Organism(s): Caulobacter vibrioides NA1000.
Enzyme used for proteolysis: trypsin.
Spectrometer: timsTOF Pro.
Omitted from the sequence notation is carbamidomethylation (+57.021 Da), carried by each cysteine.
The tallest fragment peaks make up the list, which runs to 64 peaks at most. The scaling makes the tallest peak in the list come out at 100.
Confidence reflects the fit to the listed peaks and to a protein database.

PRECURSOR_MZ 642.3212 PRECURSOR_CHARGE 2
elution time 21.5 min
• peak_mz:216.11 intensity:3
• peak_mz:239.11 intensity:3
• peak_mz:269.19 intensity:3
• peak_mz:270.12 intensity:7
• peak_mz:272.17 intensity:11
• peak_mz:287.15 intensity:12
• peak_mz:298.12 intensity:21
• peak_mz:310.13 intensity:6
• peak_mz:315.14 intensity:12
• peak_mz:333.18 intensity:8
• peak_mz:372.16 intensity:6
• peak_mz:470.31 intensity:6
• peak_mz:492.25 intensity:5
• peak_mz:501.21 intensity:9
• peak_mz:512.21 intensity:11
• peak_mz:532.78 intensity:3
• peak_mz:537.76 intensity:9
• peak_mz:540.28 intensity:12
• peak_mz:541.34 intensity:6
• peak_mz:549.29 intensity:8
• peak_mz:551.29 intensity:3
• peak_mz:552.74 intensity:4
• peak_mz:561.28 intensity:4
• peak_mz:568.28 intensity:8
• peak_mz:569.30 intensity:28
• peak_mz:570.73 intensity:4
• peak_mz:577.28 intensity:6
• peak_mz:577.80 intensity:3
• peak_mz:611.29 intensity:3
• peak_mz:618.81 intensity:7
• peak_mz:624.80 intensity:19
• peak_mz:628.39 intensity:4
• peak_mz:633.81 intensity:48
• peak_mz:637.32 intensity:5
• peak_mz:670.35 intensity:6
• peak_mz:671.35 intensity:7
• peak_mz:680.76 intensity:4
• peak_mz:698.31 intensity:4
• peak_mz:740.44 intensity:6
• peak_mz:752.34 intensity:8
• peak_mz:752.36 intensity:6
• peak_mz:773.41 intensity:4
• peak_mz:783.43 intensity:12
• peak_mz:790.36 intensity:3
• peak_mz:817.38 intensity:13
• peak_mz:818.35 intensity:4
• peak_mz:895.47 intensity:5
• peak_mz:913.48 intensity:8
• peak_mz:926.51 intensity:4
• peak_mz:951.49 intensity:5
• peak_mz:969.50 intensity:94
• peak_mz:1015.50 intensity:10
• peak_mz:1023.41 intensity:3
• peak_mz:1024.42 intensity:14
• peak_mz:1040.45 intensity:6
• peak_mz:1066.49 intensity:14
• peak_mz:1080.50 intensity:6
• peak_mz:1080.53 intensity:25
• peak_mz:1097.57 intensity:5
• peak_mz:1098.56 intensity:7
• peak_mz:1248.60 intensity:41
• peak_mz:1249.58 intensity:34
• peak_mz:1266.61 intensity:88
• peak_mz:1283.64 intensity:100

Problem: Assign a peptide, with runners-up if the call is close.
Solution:
1. WQGELTHVDAK (firm, 99%)

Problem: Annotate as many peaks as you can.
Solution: p = 1283.64, y9 = 969.50, p-NH3^2 = 633.81, y5 = 569.30, y10-NH3 = 1080.53, b2-NH3 = 298.12, b9 = 1066.49, b2 = 315.14, a2 = 287.15, y10-H2O^2 = 540.28, y7 = 783.43, b4 = 501.21, y3 = 333.18, y10^2 = 549.29, y6 = 670.35, b3 = 372.16, b8 = 951.49, y10 = 1097.57, y8-NH3 = 895.47, b6-NH3 = 698.31, y5-H2O = 551.29